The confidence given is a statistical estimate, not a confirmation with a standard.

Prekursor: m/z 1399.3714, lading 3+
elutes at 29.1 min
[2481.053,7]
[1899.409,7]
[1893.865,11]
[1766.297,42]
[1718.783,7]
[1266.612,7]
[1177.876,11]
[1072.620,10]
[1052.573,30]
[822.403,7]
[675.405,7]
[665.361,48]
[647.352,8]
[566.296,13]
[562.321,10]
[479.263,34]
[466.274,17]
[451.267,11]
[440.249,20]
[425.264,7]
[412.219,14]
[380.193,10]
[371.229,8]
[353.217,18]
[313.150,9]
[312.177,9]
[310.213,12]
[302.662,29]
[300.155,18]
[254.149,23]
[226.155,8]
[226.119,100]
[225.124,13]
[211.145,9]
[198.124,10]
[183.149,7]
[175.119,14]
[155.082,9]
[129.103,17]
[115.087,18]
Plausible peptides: {"ELGVPIVMHDYLTGGFTANTTLAHYC(triox)RDNGLLLHIHR": "speculative, 25%"}
Measured neutral mass: 4195.092 Da
Ions assigned:
175.119 y1
312.177 y2
425.264 y3
562.321 y4
675.405 y5
300.155 b3
225.124 b2-H2O

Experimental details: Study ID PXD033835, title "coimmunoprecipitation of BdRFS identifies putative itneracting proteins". Source species: Brachypodium distachyon. The proteins had been digested by trypsin. Instrument used: Q Exactive HF. Fragmentation used: HCD.